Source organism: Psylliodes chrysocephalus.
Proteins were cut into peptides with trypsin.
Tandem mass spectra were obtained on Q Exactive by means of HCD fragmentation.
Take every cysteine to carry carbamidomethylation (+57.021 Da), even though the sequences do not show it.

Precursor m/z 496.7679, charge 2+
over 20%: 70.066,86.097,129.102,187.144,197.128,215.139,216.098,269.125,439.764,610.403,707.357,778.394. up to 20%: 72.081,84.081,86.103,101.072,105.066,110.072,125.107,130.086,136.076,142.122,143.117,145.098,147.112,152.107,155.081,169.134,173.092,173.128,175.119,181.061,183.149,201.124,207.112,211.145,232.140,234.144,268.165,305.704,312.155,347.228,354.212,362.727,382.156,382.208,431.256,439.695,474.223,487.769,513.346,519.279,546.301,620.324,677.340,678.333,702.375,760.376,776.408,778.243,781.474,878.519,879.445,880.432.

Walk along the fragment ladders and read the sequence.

Converting the precursor at m/z 496.7679 (2+) to neutral mass gives 991.521 Da.

y series, reading in from the C-terminus, initial value water plus a proton (19.018):
y1 147.112: +128.094 = K
y2 234.144: +87.032 = S
y3 347.228: +113.084 = L/I
y5 519.279: +172.051 = a gap that may be D + G (this step gives no order)
y6 620.324: +101.045 = T
y7 707.357: +87.033 = S
y8 778.394: +71.037 = A
y9 879.445: +101.051 = T
The whole peptide (MH+) lies 113.08 above the last y ion, matching L/I

Partial sequence: LTAST<gap 172.051>LSK. Leu and Ile weigh the same, so both are written L.

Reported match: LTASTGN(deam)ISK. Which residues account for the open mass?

GN(deam) weighs 172.048, for the gap of 172.051.
Whole peptide: calculated 991.519 Da, measured 991.521.

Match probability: 98%
Explained peaks: 86.10 (Imm-L/I); 187.14 (a2); 778.39 (y8); 215.14 (b2); 197.13 (b2-H2O); 129.10 (y1-H2O); 707.36 (y7); 268.17 (b3-H2O); 879.45 (y9); 147.11 (y1); 84.08 (Imm-K-NH3); 620.32 (y6); 234.14 (y2); 155.08 (internal-TA-H2O); 173.09 (internal-TA); 519.28 (y5); 173.13 (internal-IS-CO); 760.38 (y8-H2O); 347.23 (y3); 145.10 (internal-TA-CO); 201.12 (internal-IS); 130.09 (y1-NH3)